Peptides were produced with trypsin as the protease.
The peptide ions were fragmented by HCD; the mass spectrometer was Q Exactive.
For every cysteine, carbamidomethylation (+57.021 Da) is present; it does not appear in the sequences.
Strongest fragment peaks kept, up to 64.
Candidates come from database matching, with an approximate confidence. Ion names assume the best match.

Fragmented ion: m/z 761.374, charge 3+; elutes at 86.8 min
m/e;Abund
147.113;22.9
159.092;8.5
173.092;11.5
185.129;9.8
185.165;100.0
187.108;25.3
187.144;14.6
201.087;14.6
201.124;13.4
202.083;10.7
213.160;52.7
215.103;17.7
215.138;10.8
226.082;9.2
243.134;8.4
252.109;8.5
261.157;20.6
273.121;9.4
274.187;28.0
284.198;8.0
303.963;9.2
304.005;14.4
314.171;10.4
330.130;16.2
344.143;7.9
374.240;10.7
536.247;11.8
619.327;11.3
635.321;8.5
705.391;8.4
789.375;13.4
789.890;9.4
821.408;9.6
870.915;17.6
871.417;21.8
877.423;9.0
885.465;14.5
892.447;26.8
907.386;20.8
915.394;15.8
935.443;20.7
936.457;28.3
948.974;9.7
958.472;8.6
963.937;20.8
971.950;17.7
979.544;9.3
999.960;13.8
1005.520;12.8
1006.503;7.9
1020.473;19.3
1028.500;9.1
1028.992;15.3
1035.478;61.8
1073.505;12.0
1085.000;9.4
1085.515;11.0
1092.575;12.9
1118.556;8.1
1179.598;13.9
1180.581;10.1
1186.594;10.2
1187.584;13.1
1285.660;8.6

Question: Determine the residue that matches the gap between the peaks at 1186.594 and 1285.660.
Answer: Subtraction gives 99.066, which matches the residue mass of valine (V) (99.068).

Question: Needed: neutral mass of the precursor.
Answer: Neutral mass: 2281.100 Da; formula: (m/z − 1.00728) × 3.

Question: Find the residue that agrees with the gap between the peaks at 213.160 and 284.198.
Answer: Delta = 71.038; match: alanine (A) (residue mass 71.037).

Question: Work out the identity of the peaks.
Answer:
y1 +K	147.113
y2 +N	261.157
y3 +L	374.240
y7	821.408
y8 +H	958.472
y9 +D	1073.505
y10 +L	1186.594
y11 +V	1285.660
y13++ +YE	789.375
y14++ +Y	870.915
y15++ +E	935.443
y16++ +E	999.960
y17++ +A	1035.478
y18++ +V	1085.000
b2 +LV	213.160
b3 +A	284.198
a2	185.165
int. AEE	330.130
y14++ isotope	871.417

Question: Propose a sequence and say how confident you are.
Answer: LVAEEYYEVLDHCSSILNK
Match confidence: very strong, 99%

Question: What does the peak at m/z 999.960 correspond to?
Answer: m/z 999.960 is labelled y16++, which refers to the last 16 residues (EEYYEVLDHCSSILNK), charge 2+.

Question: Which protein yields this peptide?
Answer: AH receptor-interacting protein (AIP, Q7YRC1), residues 242 to 260.

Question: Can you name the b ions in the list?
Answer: b2 and b3.

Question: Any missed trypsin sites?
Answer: Zero missed sites.